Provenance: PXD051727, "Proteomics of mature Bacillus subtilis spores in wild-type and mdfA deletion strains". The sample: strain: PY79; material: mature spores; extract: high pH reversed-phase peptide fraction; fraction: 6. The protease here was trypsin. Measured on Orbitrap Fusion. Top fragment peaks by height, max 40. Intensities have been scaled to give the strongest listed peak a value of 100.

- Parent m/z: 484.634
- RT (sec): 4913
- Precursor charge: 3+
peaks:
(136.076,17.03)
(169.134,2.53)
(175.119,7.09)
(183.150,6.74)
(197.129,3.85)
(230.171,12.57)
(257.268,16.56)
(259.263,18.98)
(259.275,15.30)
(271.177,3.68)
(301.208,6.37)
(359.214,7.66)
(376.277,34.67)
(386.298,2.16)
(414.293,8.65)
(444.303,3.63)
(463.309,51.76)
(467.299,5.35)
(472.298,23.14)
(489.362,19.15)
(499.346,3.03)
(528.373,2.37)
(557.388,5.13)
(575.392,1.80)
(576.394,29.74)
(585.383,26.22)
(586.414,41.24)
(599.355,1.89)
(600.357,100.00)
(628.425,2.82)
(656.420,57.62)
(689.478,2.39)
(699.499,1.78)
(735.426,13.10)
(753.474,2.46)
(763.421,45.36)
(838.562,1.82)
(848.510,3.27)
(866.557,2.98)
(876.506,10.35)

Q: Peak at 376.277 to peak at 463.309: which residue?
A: Gap of 87.032 observed, consistent with residue mass 87.032 for serine (S).

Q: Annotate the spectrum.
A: immonium Y = 136.076; tag ion = 230.171; b1 = 301.208; y1 = 376.277; a2 = 386.298; b2 = 414.293; y2 = 463.309; y3 = 576.394; b4 = 600.357; y4 = 689.478; a5 = 735.426; b5 = 763.421; a6 = 848.510; b6 = 876.506

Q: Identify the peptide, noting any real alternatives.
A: (+229.16)-AIADYLLSK(+229.16) (confident)

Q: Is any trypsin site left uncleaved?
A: No missed sites.